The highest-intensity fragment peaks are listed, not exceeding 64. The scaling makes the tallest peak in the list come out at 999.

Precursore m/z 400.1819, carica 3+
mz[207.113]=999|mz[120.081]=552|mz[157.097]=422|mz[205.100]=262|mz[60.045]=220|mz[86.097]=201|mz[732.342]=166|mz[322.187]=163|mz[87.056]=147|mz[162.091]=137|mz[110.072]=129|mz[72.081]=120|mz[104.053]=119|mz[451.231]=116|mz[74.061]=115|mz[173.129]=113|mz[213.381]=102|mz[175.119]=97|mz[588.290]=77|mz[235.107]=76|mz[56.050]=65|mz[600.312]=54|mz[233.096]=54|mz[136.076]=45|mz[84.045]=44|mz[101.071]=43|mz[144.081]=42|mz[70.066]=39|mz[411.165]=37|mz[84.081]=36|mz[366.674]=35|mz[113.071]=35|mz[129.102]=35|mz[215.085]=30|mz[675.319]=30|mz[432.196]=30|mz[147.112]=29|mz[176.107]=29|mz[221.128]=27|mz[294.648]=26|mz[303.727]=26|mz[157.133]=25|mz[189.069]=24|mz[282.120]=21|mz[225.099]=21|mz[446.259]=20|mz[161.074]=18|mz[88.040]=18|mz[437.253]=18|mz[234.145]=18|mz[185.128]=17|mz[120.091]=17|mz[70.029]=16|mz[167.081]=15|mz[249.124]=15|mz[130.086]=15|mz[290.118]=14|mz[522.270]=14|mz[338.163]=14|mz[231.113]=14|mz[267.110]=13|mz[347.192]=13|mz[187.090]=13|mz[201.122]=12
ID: SFTMGSHEFR
P(correct): 99%
Formula: C52H75N15O16S
Theoretical neutral mass: 1197.5237 Da
Precursor error: +0.1 ppm
Matched intensity: 65%
Backbone bonds with an ion: 8 of 9
Precursor neutral mass: 1197.524 Da
Ions assigned: 207.113 a2 | 120.081 F immonium | 205.100 internal TM-CO | 60.045 a1 | 732.342 y6 | 322.187 y2 | 110.072 H immonium | 104.053 M immonium | 451.231 y3 | 74.061 T immonium | 175.119 y1 | 588.290 y4 | 235.107 b2 | 233.096 internal TM | 84.045 E-H2O immonium | 411.165 internal GSHE | 366.674 y6 2+ | 215.085 internal TM-H2O | 675.319 y5 | 432.196 y7 2+ | 221.128 internal FT-CO | 294.648 y4 2+ | 189.069 internal MG | 282.120 internal GSH | 225.099 internal SH | 161.074 internal MG-CO | 249.124 internal FT | 290.118 internal TMG | 338.163 y5 2+ | 231.113 internal FT-H2O | 267.110 internal HE

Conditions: Derived from Fructobacillus tropaeoli. Conditions of this sample: strain: CRL 2034; material: cell-free extract; medium: MRSf; time: 24 h growth; extract: size-exclusion chromatography selenium peak fraction, trypsin digest. For digestion, trypsin was used. The mass spectrometer used was Q Exactive HF, with HCD as the fragmentation method.